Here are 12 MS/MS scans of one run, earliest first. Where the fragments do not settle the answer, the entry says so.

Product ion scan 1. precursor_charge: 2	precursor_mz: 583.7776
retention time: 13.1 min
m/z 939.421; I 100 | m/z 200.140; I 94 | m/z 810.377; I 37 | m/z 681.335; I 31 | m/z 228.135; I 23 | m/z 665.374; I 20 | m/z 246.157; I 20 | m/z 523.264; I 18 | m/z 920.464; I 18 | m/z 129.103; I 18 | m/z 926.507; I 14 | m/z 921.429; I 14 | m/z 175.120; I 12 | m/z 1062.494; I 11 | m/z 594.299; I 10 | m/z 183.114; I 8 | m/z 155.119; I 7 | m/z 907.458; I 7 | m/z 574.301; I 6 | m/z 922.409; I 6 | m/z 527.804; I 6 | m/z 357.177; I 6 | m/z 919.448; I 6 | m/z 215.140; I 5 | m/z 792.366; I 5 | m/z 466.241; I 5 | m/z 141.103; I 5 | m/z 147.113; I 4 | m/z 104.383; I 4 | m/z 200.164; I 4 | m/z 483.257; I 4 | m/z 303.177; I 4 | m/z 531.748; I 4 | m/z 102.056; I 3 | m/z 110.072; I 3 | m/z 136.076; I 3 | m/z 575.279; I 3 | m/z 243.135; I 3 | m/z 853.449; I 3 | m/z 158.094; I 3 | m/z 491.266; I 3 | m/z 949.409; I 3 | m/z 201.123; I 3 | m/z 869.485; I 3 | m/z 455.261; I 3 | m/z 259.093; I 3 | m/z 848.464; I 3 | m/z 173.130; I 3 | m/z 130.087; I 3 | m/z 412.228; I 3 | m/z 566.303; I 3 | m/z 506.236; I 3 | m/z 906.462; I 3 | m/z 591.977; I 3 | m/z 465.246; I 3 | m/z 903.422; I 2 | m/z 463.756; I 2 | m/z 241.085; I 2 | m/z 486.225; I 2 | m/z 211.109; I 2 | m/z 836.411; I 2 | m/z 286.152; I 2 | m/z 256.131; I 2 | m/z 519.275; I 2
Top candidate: NIEESAGYQR - near certain
Monoisotopic mass: 1165.5364 Da
Observed mass: 1165.541 Da
Termini: one end was not made by the enzyme
Fragment annotation: {"939.421": "y8", "200.140": "a2", "810.377": "y7", "681.335": "y6", "228.135": "b2", "523.264": "y4", "175.120": "y1", "594.299": "y5", "357.177": "b3", "215.140": "internal-IE-CO", "792.366": "y7-H2O", "466.241": "y3", "303.177": "y2", "102.056": "E immonium", "136.076": "Y immonium", "243.135": "internal-IE", "158.094": "y1-NH3", "259.093": "internal-EE", "506.236": "y4-NH3", "241.085": "internal-EE-H2O", "486.225": "b4", "211.109": "b2-NH3", "286.152": "y2-NH3"}

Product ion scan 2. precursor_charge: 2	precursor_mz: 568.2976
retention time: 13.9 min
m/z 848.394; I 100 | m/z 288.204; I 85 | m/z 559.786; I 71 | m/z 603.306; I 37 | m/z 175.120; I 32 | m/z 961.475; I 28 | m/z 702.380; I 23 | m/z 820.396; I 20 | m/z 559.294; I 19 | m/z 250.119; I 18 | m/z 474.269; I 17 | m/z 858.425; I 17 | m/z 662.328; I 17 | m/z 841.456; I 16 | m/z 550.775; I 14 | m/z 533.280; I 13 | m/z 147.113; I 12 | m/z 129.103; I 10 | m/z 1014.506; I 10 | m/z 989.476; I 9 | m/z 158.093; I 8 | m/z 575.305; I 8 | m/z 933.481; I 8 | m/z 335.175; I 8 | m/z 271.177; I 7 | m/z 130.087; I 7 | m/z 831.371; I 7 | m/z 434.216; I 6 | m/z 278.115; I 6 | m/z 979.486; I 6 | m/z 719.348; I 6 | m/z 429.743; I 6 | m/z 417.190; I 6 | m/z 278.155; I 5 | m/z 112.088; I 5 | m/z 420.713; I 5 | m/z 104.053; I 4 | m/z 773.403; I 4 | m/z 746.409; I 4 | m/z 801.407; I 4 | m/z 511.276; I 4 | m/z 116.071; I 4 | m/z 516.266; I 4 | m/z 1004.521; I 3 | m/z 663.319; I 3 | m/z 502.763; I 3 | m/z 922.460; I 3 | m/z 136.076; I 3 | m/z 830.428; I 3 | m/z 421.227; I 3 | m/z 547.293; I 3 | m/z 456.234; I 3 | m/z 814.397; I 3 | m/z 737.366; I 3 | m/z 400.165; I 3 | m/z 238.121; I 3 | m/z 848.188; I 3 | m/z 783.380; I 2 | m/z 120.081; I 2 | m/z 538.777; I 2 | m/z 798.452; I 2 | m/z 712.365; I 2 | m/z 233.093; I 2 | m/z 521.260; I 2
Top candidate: unknown
Observed mass: 1134.581 Da

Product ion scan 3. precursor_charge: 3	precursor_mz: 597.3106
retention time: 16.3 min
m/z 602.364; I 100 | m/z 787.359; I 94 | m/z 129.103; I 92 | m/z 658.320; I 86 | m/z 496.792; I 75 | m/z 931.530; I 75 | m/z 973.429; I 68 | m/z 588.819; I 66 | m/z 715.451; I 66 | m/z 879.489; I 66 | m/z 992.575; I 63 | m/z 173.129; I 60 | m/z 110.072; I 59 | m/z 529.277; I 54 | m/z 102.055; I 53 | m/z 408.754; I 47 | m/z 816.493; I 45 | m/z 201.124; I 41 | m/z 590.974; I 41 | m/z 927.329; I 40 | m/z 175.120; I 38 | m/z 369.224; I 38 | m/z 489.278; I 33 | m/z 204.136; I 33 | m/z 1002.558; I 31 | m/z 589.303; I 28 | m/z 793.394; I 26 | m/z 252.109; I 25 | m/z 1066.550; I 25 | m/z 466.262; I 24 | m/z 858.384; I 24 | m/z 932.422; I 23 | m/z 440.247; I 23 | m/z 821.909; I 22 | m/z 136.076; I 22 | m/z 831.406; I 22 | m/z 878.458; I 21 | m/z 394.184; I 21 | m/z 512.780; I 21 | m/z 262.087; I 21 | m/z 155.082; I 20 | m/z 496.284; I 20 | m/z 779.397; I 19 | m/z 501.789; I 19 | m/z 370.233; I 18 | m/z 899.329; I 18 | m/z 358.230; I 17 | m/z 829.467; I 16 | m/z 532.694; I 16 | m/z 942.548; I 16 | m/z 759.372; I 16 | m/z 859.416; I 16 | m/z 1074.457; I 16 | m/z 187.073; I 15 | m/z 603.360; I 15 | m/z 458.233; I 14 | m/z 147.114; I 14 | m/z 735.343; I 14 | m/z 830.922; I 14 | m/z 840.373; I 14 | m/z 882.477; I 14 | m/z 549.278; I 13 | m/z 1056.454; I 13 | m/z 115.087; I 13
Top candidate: ARETAEEADTLIREGK via the M+1 peak - near certain
Monoisotopic mass: 1787.9014 Da
Observed mass: 1788.910 Da (M+1 peak)
Fragment annotation: {"602.364": "y5", "787.359": "b7", "129.103": "y1-H2O", "658.320": "b6", "931.530": "y8", "973.429": "b9", "715.451": "y6", "529.277": "b5", "102.055": "E immonium", "408.754": "y7(2+)", "816.493": "y7", "590.974": "p-H2O(3+)", "489.278": "y4", "204.136": "y2", "1002.558": "y9", "793.394": "b14(2+)", "466.262": "y8(2+)", "858.384": "b8", "821.909": "b15(2+)", "394.184": "b7(2+)", "501.789": "y9(2+)", "358.230": "y6(2+)", "1074.457": "b10", "187.073": "internal-AD", "458.233": "b4", "147.114": "y1", "840.373": "b8-H2O", "1056.454": "b10-H2O"}

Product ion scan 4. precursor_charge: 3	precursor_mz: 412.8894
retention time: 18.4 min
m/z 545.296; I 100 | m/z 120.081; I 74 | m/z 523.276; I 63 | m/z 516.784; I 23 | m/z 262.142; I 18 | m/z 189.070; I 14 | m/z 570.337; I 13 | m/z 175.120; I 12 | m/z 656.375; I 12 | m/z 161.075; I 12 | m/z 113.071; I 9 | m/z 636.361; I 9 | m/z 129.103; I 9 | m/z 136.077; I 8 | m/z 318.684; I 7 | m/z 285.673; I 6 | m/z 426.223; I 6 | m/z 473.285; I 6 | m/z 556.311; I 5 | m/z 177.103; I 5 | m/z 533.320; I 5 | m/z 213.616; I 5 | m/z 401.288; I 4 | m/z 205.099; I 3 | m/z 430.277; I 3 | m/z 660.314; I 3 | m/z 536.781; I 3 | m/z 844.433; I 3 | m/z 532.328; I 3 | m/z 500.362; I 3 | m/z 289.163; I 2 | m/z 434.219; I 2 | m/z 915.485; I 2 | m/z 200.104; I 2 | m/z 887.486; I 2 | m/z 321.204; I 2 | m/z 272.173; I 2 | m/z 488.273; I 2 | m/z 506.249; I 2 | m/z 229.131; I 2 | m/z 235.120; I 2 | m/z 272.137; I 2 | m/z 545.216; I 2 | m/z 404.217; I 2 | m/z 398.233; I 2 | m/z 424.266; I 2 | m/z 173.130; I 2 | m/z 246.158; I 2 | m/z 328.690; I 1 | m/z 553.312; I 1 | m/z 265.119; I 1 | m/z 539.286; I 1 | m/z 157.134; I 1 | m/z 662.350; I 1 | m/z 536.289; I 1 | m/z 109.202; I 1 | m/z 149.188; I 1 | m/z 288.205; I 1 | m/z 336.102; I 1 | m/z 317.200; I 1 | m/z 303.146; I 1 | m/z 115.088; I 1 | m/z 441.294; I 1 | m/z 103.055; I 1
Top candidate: FGGYRPELAAR - near certain
Monoisotopic mass: 1235.6411 Da
Observed mass: 1235.646 Da
Termini: one end was not made by the enzyme
Fragment annotation: {"545.296": "y10(2+)", "120.081": "F immonium", "516.784": "y9(2+)", "175.120": "y1", "656.375": "y6", "136.077": "Y immonium", "177.103": "a2", "205.099": "b2", "430.277": "y4", "536.781": "y10-NH3(2+)", "434.219": "internal-GGYR", "488.273": "y8(2+)", "229.131": "y2-NH3", "398.233": "y7-NH3(2+)", "246.158": "y2", "328.690": "y6(2+)", "536.289": "y10-H2O(2+)"}

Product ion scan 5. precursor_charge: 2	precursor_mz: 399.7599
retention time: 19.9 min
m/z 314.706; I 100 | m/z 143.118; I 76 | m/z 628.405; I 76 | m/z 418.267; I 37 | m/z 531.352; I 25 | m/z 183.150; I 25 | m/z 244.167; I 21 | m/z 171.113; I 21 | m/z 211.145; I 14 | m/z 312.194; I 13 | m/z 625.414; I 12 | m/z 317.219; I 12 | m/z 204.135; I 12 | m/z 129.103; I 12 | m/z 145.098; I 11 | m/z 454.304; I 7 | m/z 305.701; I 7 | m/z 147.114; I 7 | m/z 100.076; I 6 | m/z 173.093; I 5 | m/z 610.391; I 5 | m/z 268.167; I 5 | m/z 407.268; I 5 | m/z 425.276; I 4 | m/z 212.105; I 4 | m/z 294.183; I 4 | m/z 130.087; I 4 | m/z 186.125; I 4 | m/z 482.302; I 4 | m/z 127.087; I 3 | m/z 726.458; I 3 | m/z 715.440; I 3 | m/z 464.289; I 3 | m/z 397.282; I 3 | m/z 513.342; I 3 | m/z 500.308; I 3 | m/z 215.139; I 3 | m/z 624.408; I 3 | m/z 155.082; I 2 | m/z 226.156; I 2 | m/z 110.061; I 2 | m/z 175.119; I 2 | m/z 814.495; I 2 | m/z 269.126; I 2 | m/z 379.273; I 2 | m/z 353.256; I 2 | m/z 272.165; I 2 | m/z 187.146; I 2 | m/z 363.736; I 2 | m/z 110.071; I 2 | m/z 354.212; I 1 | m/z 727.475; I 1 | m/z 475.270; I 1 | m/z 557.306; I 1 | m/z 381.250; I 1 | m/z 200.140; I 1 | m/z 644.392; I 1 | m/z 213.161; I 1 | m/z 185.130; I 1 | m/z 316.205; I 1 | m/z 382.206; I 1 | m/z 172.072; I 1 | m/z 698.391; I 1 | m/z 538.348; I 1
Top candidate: AVPLTLGK - near certain
Monoisotopic mass: 797.5011 Da
Observed mass: 797.505 Da
Termini: one end was not made by the enzyme
Fragment annotation: {"314.706": "y6(2+)", "143.118": "a2", "628.405": "y6", "418.267": "y4", "531.352": "y5", "183.150": "internal-PL-CO", "171.113": "b2", "211.145": "internal-PL", "312.194": "internal-PLT", "317.219": "y3", "204.135": "y2", "129.103": "y1-H2O", "454.304": "a5", "305.701": "y6-H2O(2+)", "147.114": "y1", "610.391": "y6-H2O", "268.167": "b3", "425.276": "internal-PLTL", "294.183": "internal-PLT-H2O", "130.087": "y1-NH3", "186.125": "y2-H2O", "482.302": "b5", "464.289": "b5-H2O", "513.342": "y5-H2O", "215.139": "internal-LT", "353.256": "a4", "187.146": "internal-LT-CO", "727.475": "y7", "381.250": "b4"}

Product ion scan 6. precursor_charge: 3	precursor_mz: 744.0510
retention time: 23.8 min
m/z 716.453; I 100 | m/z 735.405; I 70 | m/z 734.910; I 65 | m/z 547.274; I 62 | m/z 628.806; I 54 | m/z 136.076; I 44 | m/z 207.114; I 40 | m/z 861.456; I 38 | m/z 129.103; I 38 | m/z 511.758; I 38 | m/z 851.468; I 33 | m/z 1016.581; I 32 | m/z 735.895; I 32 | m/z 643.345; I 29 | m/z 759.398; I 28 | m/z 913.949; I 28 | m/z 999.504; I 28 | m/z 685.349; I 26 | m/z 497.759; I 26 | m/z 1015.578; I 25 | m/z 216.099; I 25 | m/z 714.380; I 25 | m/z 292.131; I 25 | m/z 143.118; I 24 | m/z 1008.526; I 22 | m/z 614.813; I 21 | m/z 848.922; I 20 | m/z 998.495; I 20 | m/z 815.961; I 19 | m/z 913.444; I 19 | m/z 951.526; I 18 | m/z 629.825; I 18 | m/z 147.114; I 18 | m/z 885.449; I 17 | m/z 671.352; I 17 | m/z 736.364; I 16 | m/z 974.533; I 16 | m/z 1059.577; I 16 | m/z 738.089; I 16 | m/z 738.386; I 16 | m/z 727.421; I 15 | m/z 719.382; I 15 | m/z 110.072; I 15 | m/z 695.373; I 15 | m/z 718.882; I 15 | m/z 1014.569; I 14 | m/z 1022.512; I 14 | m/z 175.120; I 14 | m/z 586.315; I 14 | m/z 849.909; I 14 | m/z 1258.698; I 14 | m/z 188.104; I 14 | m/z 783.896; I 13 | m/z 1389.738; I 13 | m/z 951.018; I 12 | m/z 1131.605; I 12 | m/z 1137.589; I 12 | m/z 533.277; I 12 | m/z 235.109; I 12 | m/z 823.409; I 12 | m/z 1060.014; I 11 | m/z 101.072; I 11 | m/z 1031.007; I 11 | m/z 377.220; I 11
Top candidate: AVEQN[Deamidated]RVSHAYLFAGPEGVGK - toss-up; or AVEQ[Deamidated]NRVSHAYLFAGPEGVGK - long shot
The peaks do not settle the modification site.
Observed mass: 2229.131 Da
Fragment annotation, taking the likeliest candidate: {"547.274": "b10(2+)", "628.806": "b11(2+)", "136.076": "Y immonium", "861.456": "y9", "129.103": "y1-H2O", "511.758": "b9(2+)", "643.345": "y7", "685.349": "b12(2+)", "714.380": "y8", "143.118": "a2", "147.114": "y1", "885.449": "b8", "974.533": "y10", "110.072": "H immonium", "1022.512": "b9", "586.315": "y6", "1137.589": "y11", "101.072": "Q immonium"}

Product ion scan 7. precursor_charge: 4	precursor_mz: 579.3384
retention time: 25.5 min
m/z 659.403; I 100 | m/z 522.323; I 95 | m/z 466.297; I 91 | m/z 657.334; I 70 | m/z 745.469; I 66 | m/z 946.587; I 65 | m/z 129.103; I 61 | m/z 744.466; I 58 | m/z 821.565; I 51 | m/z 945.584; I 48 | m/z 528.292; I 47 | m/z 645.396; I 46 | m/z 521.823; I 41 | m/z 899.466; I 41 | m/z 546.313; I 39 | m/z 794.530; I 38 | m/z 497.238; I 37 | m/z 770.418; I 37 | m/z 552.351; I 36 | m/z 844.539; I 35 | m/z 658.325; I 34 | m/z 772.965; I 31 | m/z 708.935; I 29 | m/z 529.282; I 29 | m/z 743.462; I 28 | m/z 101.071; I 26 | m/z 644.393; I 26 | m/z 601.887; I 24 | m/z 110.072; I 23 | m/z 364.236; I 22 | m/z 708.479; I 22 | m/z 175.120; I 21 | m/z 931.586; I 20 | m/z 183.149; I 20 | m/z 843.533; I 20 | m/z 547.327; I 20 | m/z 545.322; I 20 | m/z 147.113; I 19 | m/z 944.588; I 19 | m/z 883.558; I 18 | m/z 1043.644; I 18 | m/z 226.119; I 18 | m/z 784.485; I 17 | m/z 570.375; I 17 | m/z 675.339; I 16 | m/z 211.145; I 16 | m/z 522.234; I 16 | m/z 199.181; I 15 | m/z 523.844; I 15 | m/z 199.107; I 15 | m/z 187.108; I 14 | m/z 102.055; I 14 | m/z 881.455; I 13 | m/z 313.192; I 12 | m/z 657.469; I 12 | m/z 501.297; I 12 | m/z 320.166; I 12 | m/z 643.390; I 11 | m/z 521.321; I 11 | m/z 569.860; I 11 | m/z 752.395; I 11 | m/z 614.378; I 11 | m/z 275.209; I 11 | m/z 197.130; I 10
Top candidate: not identified
Observed mass: 2313.324 Da

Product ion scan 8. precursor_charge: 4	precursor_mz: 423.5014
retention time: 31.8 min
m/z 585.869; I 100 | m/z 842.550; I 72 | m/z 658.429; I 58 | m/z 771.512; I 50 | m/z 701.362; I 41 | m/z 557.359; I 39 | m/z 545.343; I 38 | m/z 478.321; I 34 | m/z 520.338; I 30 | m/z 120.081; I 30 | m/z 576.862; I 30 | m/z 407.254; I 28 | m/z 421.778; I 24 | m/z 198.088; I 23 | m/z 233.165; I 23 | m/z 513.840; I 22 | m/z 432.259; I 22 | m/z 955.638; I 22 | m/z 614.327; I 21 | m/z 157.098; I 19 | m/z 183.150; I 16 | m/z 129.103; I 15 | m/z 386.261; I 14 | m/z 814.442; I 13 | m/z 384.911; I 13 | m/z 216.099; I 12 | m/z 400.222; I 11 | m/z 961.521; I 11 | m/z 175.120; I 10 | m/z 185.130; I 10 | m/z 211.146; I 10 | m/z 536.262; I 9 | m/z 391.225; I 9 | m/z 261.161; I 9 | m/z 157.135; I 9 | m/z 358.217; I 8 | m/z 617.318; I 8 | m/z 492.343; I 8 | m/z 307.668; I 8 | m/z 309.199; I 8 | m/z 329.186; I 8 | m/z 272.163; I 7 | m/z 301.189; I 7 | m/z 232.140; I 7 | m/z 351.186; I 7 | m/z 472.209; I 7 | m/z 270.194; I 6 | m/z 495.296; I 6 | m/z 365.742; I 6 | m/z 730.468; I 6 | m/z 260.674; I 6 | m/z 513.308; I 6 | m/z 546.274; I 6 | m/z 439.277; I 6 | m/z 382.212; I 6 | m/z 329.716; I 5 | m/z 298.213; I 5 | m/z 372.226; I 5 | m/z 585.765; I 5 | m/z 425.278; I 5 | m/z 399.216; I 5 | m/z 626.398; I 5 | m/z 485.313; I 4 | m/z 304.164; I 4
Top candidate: IRHLPLFLSGLT[Dehydrated]EGR - toss-up; or IRHLPLFLSGLTE[Dehydrated]GR - long shot
The peaks do not settle the modification site.
Observed mass: 1689.976 Da
Fragment annotation, taking the likeliest candidate: {"701.362": "y7", "520.338": "b4", "120.081": "F immonium", "407.254": "b3", "614.327": "y6", "814.442": "y8", "961.521": "y9", "175.120": "y1", "358.217": "internal-PLF", "492.343": "a4", "307.668": "y6(2+)", "309.199": "b5(2+)", "232.140": "y2", "351.186": "y7(2+)", "270.194": "b2", "365.742": "b6(2+)", "730.468": "b6", "260.674": "b4(2+)", "439.277": "b7(2+)", "399.216": "y8-NH3(2+)"}

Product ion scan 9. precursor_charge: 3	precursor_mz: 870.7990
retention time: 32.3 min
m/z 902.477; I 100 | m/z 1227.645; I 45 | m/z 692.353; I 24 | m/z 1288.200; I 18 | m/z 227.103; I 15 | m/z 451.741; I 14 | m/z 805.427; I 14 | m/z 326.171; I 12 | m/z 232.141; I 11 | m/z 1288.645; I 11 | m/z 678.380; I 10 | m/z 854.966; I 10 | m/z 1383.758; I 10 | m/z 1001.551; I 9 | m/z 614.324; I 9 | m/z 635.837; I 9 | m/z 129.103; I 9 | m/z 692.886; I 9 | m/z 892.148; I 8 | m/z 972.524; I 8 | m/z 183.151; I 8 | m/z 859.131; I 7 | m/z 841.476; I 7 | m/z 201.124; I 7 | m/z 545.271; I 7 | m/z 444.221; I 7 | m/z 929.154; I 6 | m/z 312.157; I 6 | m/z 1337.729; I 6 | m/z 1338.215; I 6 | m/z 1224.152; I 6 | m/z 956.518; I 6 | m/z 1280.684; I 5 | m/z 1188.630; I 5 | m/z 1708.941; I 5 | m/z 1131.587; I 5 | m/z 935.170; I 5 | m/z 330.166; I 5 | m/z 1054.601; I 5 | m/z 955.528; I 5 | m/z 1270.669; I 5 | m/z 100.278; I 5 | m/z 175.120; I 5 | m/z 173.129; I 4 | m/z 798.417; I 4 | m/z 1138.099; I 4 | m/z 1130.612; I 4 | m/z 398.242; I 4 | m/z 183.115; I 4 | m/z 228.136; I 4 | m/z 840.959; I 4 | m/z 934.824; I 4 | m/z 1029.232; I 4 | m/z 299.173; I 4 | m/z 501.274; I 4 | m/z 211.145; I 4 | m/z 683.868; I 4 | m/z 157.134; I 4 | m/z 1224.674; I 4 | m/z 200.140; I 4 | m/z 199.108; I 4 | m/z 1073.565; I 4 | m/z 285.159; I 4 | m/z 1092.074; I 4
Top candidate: unassigned
Observed mass: 2609.375 Da

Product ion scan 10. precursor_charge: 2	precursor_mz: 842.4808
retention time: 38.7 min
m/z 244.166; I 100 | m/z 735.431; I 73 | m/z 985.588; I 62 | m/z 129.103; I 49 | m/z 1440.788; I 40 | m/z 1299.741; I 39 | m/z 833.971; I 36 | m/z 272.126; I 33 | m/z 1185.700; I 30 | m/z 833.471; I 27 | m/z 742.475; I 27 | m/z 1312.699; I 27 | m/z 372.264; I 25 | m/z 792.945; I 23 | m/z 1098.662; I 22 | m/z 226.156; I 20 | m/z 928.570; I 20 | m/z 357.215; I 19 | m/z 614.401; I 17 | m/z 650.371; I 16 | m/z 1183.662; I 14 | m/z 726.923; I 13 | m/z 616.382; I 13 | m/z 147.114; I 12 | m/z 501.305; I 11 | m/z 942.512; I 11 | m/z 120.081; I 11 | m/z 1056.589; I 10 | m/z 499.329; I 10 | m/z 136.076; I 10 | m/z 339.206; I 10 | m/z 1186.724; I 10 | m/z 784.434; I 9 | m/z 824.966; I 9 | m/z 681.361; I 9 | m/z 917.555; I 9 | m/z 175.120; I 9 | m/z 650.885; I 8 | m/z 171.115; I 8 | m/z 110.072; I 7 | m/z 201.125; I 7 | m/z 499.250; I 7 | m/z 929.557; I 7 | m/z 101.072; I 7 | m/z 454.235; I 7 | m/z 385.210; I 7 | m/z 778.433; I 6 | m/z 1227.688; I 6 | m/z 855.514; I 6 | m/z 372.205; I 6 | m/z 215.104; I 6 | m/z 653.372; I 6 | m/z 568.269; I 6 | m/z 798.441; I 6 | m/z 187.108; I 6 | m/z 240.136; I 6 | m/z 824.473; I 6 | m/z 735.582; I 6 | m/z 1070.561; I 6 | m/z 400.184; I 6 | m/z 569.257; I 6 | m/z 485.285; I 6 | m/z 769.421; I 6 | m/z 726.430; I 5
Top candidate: VDGLNSLGWKLEKPK - near certain
Monoisotopic mass: 1682.9356 Da
Observed mass: 1682.947 Da
Termini: one end was not made by the enzyme
Fragment annotation: {"244.166": "y2", "735.431": "y13(2+)", "985.588": "y8", "129.103": "y1-H2O", "1440.788": "b13", "1299.741": "y11", "833.971": "p-NH3(2+)", "272.126": "b3", "1185.700": "y10", "833.471": "p-H2O(2+)", "742.475": "y6", "1312.699": "b12", "372.264": "y3", "792.945": "y14(2+)", "1098.662": "y9", "226.156": "y2-H2O", "928.570": "y7", "357.215": "a4", "650.371": "y11(2+)", "1183.662": "b11", "726.923": "y13-NH3(2+)", "147.114": "y1", "501.305": "y4", "499.329": "internal-KLEK", "784.434": "y14-NH3(2+)", "681.361": "b7-H2O", "171.115": "internal-GL", "201.125": "internal-SL", "499.250": "b5", "385.210": "b4", "372.205": "internal-GWK", "215.104": "b2", "568.269": "b6-H2O", "187.108": "a2", "1070.561": "b10", "400.184": "internal-DGLN", "569.257": "b6-NH3", "485.285": "internal-LGWK", "769.421": "b14(2+)", "726.430": "y13-H2O(2+)"}

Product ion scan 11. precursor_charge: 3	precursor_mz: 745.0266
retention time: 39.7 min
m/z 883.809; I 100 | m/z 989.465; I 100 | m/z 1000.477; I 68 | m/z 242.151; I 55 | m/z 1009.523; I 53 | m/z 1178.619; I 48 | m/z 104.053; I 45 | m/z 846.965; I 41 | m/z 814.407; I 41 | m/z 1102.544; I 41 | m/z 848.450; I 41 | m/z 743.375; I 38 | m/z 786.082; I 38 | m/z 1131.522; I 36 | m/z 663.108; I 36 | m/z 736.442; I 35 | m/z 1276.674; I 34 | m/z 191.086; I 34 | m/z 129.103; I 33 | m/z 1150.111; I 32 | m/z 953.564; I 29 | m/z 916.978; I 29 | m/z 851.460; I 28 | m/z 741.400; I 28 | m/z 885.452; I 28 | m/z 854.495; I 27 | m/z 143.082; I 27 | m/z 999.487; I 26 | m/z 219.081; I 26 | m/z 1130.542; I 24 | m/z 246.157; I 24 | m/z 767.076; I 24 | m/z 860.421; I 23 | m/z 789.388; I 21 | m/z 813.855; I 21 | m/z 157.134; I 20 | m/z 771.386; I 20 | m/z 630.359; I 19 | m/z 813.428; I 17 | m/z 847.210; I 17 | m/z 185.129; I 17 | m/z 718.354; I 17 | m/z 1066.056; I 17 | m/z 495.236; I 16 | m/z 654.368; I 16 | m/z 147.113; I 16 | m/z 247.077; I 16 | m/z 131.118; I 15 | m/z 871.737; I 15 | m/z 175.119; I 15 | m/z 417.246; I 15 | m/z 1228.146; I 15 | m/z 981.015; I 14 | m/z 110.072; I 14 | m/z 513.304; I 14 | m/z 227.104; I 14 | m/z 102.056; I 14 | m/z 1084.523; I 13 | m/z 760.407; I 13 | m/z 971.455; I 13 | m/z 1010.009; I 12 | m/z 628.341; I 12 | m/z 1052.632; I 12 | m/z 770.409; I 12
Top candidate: SMEEKLAAEIMDAAN[Ammonia-loss]NTGGAVK - toss-up; or SMEEKLAAEIMDAANN[Ammonia-loss]TGGAVK - long shot
The peaks do not settle the modification site.
Observed mass: 2232.058 Da
Fragment annotation, taking the likeliest candidate: {"989.465": "b9", "1000.477": "y11", "104.053": "M immonium", "814.407": "y9", "1102.544": "b10", "743.375": "y8", "1131.522": "y12", "191.086": "a2", "129.103": "y1-H2O", "885.452": "y10", "999.487": "y20-NH3(2+)", "219.081": "b2", "860.421": "b8", "789.388": "b7", "771.386": "b7-H2O", "718.354": "b6", "495.236": "b9(2+)", "147.113": "y1", "102.056": "E immonium", "1084.523": "b10-H2O", "971.455": "b9-H2O", "628.341": "y7-H2O"}

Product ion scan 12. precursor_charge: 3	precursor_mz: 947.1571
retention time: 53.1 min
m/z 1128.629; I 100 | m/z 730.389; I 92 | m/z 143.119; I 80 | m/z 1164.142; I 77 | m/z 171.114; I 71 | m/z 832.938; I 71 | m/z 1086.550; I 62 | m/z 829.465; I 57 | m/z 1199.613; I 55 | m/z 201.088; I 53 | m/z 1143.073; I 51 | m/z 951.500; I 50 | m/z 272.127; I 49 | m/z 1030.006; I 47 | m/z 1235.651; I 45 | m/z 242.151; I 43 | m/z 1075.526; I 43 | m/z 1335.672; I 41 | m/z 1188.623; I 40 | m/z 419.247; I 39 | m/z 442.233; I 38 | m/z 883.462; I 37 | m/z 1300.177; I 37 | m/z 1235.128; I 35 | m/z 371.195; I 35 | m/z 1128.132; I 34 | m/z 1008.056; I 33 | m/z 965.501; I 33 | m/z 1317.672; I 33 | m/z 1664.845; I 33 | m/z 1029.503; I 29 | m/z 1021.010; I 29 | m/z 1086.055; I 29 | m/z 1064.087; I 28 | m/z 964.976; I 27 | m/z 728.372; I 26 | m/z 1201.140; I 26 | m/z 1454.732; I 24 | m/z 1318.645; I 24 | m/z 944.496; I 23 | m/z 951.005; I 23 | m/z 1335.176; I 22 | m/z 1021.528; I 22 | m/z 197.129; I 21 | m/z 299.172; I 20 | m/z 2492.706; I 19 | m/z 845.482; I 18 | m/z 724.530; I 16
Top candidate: unknown
Observed mass: 2838.449 Da

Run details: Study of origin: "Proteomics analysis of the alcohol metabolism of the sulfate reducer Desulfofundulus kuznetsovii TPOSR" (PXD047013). The sample material stems from Desulfofundulus sp. TPOSR. The sample: strain: TPOSR (DSM 110707); genome: GCF_011393055.1; material: cells; treatment: lactate (20 mM) as electron donor; time: mid-exponential phase. Protein cleavage by trypsin. Instrument: Orbitrap Exploris 480 (fragmentation by HCD).